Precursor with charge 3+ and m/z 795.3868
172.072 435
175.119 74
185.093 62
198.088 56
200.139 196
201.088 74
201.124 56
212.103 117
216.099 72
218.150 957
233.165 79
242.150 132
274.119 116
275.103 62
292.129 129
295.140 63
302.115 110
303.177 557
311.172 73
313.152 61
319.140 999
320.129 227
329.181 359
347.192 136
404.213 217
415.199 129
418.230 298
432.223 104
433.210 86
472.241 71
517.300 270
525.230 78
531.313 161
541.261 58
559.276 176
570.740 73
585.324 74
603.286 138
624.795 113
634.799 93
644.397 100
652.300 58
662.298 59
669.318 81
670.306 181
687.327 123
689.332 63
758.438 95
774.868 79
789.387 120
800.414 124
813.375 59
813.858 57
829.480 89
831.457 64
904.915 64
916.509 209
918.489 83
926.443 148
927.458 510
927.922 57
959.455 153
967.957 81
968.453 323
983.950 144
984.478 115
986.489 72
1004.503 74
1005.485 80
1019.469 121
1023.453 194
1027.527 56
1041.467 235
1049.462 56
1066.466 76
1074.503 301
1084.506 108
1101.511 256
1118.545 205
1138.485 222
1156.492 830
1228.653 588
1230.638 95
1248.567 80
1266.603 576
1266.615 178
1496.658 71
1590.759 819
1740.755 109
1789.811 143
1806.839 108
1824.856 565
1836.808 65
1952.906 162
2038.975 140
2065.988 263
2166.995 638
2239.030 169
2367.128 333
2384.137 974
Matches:
1) NGFIQSLKDDPSQSANLLAEAK, carrying a potassium ion in place of a proton (+37.956 Da) at an undetermined site, probability 90%
Protein match: Immunoglobulin G-binding protein A (spa, P38507); Species: Staphylococcus aureus; Measured neutral mass: 2383.139 Da
Fragment matches: [(218.150, "y2"), (347.192, "y3"), (418.230, "y4"), (531.313, "y5"), (644.397, "y6"), (758.438, "y7"), (829.480, "y8"), (916.509, "y9"), (1228.653, "y12"), (1496.658, "y14"), (1824.856, "y17"), (1952.906, "y18"), (2065.988, "y19"), (172.072, "b2"), (319.140, "b3"), (432.223, "b4"), (1041.467, "b9"), (1156.492, "b10"), (813.858, "b15^2"), (1740.755, "b16"), (983.950, "b18^2"), (1019.469, "b19^2"), (2166.995, "b20"), (200.139, "y2-H2O"), (201.124, "y2-NH3"), (329.181, "y3-H2O"), (1027.527, "y10-NH3"), (1806.839, "y17-H2O"), (967.957, "y18-H2O^2"), (968.453, "y18-NH3^2"), (302.115, "b3-NH3"), (415.199, "b4-NH3"), (1023.453, "b9-H2O"), (1138.485, "b10-H2O"), (1836.808, "b17-NH3"), (789.387, "p-H2O^3"), (2384.137, "p"), (185.093, "int. PS"), (198.088, "int. QS-H2O"), (201.088, "int. AE"), (216.099, "int. QS"), (242.150, "int. IQ"), (295.140, "int. PSQ-H2O"), (313.152, "int. PSQ")]

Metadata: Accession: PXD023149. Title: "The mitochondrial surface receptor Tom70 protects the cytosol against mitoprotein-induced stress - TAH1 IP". The analysed material came from Saccharomyces cerevisiae. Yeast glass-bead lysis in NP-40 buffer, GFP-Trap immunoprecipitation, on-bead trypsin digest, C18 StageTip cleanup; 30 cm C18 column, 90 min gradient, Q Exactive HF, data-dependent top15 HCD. Proteolysis: trypsin. The spectra were recorded on Q Exactive HF. Note that fragments of known charge are reported as if singly charged.